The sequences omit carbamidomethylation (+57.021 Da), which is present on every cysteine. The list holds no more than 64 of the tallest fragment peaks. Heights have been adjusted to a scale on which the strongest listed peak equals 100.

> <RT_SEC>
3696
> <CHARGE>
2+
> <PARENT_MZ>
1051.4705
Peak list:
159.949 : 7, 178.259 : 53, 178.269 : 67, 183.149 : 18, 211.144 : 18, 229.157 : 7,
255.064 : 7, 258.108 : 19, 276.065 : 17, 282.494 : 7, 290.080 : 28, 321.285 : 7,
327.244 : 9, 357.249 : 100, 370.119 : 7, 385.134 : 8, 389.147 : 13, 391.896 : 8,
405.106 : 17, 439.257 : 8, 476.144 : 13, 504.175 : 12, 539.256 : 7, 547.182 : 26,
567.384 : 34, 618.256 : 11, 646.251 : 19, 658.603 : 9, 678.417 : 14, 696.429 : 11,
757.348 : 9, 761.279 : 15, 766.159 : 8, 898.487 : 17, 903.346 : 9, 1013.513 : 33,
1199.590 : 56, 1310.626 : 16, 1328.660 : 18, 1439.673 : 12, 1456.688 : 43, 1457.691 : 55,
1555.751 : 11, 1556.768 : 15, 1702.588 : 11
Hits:
1) AADCEVEQWDSDEPIPIK 0.99
Mods: only the fixed ones
Matched intensity: 70%
Bond coverage: 9 of 17
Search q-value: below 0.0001
Identified fragments: 357.25 (y3), 1199.59 (y10), 1457.69 (y12 iso1), 1456.69 (y12), 567.38 (y5), 1013.51 (y9), 290.08 (internal-CE), 547.18 (b5), 258.11 (b3), 646.25 (b6), 183.15 (internal-PI-28), 211.14 (internal-PI), 405.11 (internal-DCE), 898.49 (y8), 276.07 (internal-DC), 1310.63 (y11-17), 1556.77 (y13 iso1), 678.42 (y6-18), 476.14 (internal-ADCE), 389.15 (internal-CEV), 1439.67 (y12-17), 504.18 (internal-DCEV), 618.26 (a6), 696.43 (y6), 1555.75 (y13), 903.35 (b8)

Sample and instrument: Sample details: organism: Papio (baboon). Proteolysis: trypsin. The instrument in this experiment was Orbitrap Fusion Lumos; ions were fragmented by HCD.